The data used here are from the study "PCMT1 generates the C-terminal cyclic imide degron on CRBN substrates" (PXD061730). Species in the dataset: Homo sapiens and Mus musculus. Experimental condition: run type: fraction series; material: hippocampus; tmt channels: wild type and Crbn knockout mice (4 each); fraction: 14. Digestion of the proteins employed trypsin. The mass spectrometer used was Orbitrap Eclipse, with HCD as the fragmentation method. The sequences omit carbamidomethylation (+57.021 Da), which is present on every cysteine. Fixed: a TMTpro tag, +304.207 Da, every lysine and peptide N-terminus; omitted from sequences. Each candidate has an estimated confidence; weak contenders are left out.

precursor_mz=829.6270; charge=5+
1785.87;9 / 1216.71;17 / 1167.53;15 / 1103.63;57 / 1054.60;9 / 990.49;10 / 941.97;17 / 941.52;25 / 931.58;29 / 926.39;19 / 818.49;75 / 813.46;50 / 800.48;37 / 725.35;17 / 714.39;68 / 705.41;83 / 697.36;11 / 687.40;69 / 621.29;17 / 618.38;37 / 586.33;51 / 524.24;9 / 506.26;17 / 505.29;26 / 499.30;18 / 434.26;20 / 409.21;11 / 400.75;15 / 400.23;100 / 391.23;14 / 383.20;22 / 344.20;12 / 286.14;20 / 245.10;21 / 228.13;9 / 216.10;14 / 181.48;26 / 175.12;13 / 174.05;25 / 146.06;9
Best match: EALSIIGDINTTTVSTPM[+15.9949]PPPVDDSW[+31.9898]LQVQSVPAGR
Confidence: 70%
Close rivals: EALSIIGDINTTTVSTP[+15.9949]MPPPVDDSW[+31.9898]LQVQSVPAGR (10%)
Same sequence; the site is what is uncertain.
Assignments for the leading candidate:
- y1, 175.12
- y4, 400.23
- y5, 499.30
- y6, 586.33
- y7, 714.39
- y8, 813.46
- y9, 941.52
- y10, 1054.60
- y16, 1785.87
- y17++, 941.97
- y18++, 990.49
- b1, 434.26
- b2, 505.29
- b3, 618.38
- b4, 705.41
- b5, 818.49
- b6, 931.58
- b8, 1103.63
- b9, 1216.71
- y4-NH3, 383.20
- y7-NH3, 697.36
- b4-H2O, 687.40
- b5-H2O, 800.48
- NT internal, 216.10
- IN internal, 228.13
- PM[+15.9949] internal, 245.10
- IGD internal, 286.14
- PPPV internal, 391.23
- PPVD internal, 409.21
- PPPVD internal, 506.26
- PPVDD internal, 524.24
- PPPVDD internal, 621.29